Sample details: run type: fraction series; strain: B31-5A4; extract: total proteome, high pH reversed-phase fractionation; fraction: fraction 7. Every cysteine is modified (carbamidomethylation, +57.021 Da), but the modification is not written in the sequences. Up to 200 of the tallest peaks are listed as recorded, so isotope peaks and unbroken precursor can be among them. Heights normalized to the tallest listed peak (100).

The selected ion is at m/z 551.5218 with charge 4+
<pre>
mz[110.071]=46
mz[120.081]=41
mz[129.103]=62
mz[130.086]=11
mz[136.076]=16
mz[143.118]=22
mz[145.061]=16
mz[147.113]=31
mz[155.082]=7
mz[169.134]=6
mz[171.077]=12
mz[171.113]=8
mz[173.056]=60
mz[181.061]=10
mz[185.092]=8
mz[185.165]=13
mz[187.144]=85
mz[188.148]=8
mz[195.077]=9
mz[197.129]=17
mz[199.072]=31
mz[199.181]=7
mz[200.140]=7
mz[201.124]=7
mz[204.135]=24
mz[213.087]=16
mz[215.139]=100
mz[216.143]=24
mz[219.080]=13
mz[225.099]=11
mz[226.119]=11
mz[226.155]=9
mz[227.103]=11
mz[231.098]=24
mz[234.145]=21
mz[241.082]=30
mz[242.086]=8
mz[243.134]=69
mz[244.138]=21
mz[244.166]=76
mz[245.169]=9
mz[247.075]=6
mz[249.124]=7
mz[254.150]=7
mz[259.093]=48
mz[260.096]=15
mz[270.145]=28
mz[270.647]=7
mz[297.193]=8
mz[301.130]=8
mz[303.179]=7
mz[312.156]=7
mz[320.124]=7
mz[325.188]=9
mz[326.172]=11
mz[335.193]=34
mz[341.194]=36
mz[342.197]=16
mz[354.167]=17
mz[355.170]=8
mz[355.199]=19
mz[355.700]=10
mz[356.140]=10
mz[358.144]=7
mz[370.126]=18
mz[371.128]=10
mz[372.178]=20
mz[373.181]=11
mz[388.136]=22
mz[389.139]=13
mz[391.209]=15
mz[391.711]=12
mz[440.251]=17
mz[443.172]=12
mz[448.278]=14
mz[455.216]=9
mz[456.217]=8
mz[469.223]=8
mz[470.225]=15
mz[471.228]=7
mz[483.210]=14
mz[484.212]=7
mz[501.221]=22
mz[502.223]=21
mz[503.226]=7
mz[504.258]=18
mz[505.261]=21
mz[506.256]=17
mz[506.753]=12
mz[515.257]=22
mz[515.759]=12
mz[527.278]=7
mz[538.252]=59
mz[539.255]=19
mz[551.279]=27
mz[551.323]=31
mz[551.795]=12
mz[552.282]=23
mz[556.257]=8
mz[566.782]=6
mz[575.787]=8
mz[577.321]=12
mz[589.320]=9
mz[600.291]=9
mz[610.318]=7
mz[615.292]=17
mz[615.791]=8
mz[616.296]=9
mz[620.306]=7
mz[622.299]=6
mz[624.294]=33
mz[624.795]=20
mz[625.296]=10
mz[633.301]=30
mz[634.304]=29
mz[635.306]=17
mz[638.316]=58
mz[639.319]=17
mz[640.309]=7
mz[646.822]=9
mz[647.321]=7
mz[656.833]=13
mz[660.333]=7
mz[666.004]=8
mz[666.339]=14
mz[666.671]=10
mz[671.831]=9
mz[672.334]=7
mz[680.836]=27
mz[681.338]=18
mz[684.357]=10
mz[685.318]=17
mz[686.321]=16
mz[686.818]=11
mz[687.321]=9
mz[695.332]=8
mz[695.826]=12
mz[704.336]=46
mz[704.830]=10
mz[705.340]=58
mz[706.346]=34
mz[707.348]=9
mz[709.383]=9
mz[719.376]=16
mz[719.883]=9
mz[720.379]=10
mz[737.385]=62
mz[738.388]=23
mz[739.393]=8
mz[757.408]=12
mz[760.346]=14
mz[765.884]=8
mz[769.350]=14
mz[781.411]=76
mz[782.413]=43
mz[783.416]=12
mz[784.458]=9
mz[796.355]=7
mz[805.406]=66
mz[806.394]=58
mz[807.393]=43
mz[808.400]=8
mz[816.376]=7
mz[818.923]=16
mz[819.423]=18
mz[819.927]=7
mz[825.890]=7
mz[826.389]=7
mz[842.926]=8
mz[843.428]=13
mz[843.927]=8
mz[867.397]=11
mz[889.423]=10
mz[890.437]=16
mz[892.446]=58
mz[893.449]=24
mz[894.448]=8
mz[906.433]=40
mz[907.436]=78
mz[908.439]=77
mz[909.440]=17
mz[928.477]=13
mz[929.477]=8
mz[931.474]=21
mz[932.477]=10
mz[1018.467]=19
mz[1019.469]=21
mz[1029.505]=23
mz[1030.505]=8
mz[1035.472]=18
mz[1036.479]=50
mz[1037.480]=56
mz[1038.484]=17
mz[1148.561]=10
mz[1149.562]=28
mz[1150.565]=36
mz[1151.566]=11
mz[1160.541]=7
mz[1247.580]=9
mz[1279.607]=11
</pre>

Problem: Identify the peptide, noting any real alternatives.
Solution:
  [+42.0106]-TIDM[+15.9949]GPAVISMHSPMEITSK: 90%

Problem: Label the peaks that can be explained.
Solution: 147.113 is y1, 234.145 is y2, 335.193 is y3, 448.278 is y4, 577.321 is y5, 892.446 is y8, 1029.505 is y9, 515.257 is y9 2+, 1160.541 is y10, 1247.580 is y11, 624.294 is y11 2+, 680.836 is y12 2+, 765.884 is y14 2+, 842.926 is y16 2+, 515.759 is y19 4+, 372.178 is b3, 129.103 is y1-H2O, 130.086 is y1-NH3, 506.256 is y9-H2O 2+, 615.292 is y11-H2O 2+, 671.831 is y12-H2O 2+, 907.436 is y17-H2O 2+, 354.167 is b3-H2O, 455.216 is b4-CH4SO, 226.119 is internal GPA, 325.188 is internal GPAV, 356.140 is internal SMH, 358.144 is internal PME, 443.172 is internal SMHS, 469.223 is internal ISMH, 471.228 is internal PMEI, 110.071 is H immonium, 355.170 is b3-H2O isotope, 373.181 is b3 isotope, 506.753 is y9-H2O 2+ isotope, 615.791 is y11-H2O 2+ isotope, 616.296 is y11-H2O 2+ 2nd isotope, 624.795 is y11 2+ isotope, 625.296 is y11 2+ 2nd isotope, 672.334 is y12-H2O 2+ isotope, 681.338 is y12 2+ isotope, 843.428 is y16 2+ isotope, 843.927 is y16 2+ 2nd isotope, 893.449 is y8 isotope, 894.448 is y8 2nd isotope, 1030.505 is y9 isotope